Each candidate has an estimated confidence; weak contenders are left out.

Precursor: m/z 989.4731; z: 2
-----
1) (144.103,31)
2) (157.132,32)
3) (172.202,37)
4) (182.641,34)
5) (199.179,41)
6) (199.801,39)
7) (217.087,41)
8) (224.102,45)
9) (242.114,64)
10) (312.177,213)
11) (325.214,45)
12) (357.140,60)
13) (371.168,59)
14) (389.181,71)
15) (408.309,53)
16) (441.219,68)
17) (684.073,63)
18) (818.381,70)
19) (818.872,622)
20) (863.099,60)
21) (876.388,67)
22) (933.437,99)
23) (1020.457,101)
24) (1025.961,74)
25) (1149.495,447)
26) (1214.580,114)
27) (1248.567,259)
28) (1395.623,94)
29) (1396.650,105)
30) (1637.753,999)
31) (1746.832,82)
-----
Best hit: LLDPGSFVESDMFVEHR (firm, 99%)
Modified residues: none
Chemical formula: C88H132N22O28S
Monoisotopic mass: 1976.9302 Da
Precursor mass error: +0.7 ppm
Backbone bonds with an ion: 9 of 16
Protein's organism: Homo sapiens
Stretches of unproven order: P4-S6, D11-V14, H16-R17
Matched peaks:
* 312.177 = y2
* 441.219 = y3
* 933.437 = y7
* 1020.457 = y8
* 1149.495 = y9
* 1248.567 = y10
* 1395.623 = y11
* 818.872 = y14(2+)
* 876.388 = y15(2+)
* 199.179 = a2
* 224.102 = int(PGS-H2O)
* 242.114 = int(PGS)
* 357.140 = int(DPGS)
* 389.181 = int(PGSF)

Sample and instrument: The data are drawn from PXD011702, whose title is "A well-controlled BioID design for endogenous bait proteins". Taxon: Homo sapiens. Digestion: trypsin. Spectra from Q Exactive. Multiply charged fragments may be listed at their singly charged m/z, since the data were charge-deconvoluted.